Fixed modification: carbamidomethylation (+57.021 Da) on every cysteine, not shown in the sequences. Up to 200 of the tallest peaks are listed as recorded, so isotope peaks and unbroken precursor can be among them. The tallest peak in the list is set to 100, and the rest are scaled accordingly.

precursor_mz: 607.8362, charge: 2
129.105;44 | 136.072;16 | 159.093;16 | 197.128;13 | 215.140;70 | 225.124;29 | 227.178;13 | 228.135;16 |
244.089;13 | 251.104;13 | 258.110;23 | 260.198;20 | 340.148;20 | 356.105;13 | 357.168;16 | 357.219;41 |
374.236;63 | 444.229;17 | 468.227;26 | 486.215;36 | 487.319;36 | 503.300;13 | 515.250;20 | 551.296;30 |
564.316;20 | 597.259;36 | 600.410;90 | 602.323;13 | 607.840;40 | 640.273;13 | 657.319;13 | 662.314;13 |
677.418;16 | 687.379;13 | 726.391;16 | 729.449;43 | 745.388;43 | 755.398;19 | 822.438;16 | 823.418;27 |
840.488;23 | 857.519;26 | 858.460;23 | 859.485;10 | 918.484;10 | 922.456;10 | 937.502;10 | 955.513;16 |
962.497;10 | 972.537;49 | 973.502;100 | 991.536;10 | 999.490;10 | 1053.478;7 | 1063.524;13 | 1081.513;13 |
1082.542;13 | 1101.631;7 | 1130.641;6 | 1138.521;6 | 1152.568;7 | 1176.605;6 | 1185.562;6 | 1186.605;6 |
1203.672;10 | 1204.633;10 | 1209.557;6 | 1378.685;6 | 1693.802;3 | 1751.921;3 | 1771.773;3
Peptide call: ELDQEIINLK (99%)
Molecular formula: C53H91N13O19
Calculated monoisotopic mass: 1213.6554 Da
Precursor error: +2.0 ppm
Backbone bonds with an ion: 7 of 9
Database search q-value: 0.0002
Observed mass: 1213.658 Da
Residues the ladder does not order: E1-L2, L9-K10
Annotation:
260.198 → y2+
374.236 → y3+
487.319 → y4+
600.410 → y5+
729.449 → y6+
857.519 → y7+
972.537 → y8+
486.215 → b4+
357.219 → y3-NH3+
840.488 → y7-NH3+
955.513 → y8-NH3+
225.124 → b2-H2O+
340.148 → b3-H2O+
597.259 → b5-H2O+
823.418 → b7-H2O+
215.140 → a2+
228.135 → int(IN)
258.110 → int(QE)

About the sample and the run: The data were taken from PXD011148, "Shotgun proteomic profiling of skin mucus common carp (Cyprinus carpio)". Sample species: Cyprinus carpio. Experimental condition: material: skin mucus; treatment: non-exposed control; group: non-exposed control. Digestion was done with trypsin. MS used: TripleTOF 5600.